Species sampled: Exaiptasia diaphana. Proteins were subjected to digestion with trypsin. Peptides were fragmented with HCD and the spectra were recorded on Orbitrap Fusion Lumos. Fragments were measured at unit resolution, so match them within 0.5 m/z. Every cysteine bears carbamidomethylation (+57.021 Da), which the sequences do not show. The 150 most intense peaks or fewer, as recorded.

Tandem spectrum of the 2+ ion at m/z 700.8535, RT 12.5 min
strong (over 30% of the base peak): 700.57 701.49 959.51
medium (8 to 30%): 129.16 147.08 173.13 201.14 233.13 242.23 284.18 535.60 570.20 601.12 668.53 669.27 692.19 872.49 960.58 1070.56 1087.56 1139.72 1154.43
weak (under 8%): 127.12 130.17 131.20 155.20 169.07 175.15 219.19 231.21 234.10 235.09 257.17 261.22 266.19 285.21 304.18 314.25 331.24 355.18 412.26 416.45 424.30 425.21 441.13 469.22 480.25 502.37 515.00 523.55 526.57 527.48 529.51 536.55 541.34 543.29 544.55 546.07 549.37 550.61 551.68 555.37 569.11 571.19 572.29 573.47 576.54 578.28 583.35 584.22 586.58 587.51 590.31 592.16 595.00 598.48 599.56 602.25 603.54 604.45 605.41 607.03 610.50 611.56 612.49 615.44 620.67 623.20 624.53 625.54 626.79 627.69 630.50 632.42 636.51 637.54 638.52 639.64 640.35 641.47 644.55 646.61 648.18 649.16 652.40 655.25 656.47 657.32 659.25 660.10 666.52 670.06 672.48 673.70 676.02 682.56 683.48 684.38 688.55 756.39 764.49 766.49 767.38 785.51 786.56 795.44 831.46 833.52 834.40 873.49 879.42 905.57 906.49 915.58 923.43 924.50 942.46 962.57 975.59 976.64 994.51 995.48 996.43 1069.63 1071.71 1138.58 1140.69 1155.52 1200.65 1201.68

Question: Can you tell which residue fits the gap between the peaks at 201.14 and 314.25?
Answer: With a residue mass of 113.08, leucine or isoleucine (L/I) matches the gap of 113.11.

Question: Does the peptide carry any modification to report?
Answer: No modifications to list.

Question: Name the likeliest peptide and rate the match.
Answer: SLLQSSEDEKHK
Estimated probability: 99%

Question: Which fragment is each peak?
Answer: y1 at 147.08 | y2 at 284.18 | y3 at 412.26 | y4 at 541.34 | y6 at 785.51 | y7 at 872.49 | y8 at 959.51 | y9 at 1087.56 | y10 at 1200.65 | y10++ at 601.12 | b2 at 201.14 | b3 at 314.25 | y1-H2O at 129.16 | y2-H2O at 266.19 | b4-H2O at 424.30 | a2 at 173.13 | p-H2O++ at 692.19 | y6 M+1 at 786.56 | y7 M+1 at 873.49 | y8 M+1 at 960.58 | y10 M+1 at 1201.68

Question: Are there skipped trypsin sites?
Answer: Missed cleavage count: 1; located after K10.